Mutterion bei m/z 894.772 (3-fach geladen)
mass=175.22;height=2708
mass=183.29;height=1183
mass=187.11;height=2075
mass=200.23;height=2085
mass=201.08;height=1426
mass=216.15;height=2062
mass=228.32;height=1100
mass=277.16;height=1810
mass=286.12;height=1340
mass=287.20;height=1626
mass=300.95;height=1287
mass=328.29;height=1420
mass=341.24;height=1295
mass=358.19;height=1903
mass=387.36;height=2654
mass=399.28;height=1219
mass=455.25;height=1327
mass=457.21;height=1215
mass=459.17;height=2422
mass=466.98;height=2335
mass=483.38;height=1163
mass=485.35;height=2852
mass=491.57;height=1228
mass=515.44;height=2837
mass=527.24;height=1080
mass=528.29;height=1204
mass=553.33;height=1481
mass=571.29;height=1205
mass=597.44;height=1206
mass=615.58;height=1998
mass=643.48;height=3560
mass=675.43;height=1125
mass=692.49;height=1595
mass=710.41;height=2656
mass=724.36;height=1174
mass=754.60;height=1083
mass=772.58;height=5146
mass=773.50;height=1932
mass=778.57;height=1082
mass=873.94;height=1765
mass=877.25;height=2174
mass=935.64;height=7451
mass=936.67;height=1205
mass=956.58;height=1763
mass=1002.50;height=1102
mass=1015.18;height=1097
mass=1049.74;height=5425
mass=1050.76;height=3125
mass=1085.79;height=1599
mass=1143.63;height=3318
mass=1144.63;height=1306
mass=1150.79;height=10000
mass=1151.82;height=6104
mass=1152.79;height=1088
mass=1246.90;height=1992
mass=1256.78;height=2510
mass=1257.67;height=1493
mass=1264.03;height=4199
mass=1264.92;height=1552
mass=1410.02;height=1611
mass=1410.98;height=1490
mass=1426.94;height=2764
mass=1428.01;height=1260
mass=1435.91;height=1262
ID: GAADGLAEDTAGNIYITNYEQGALVR
Conf.: 99%
Modified residues: none; Monoisotopic mass: 2681.2933 Da; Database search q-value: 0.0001; From protein: Yellow-related protein (DR_1790, Q9RTH4); Organism: Deinococcus radiodurans; Measured neutral mass: 2681.294 Da; Order not fixed by the main ion series: G1-A3, D4-L6, A7-N13, G22-A23, L24-V25
Peak annotations:
m/z 175.22: y1
m/z 200.23: b3
m/z 387.36: y3
m/z 485.35: b6
m/z 515.44: y5
m/z 643.48: y6
m/z 710.41: b15^2
m/z 754.60: y7-H2O
m/z 772.58: y7
m/z 773.50: y7+i
m/z 935.64: y8
m/z 936.67: y8+i
m/z 1049.74: y9
m/z 1050.76: y9+i
m/z 1143.63: b13
m/z 1144.63: b13+i
m/z 1150.79: y10
m/z 1151.82: y10+i
m/z 1256.78: b14
m/z 1257.67: b14+i
m/z 1264.03: y11
m/z 1264.92: y11+i
m/z 1426.94: y12
m/z 1428.01: y12+i

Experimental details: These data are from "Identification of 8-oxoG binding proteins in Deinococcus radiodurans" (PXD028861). The biological source of the sample is Deinococcus radiodurans R1 = ATCC 13939 = DSM 20539. Sample details: strain: R1 (ATCC 13939); material: whole-cell lysate; genotype: wild type; treatment: 8-oxoG-modified RNA bait; medium: TGY; time: harvested at OD600 0.8; extract: RNA affinity pull-down eluate. The proteins underwent trypsin digestion. How were the ions fragmented? By HCD. MS2 resolution: low (0.5 m/z tolerance).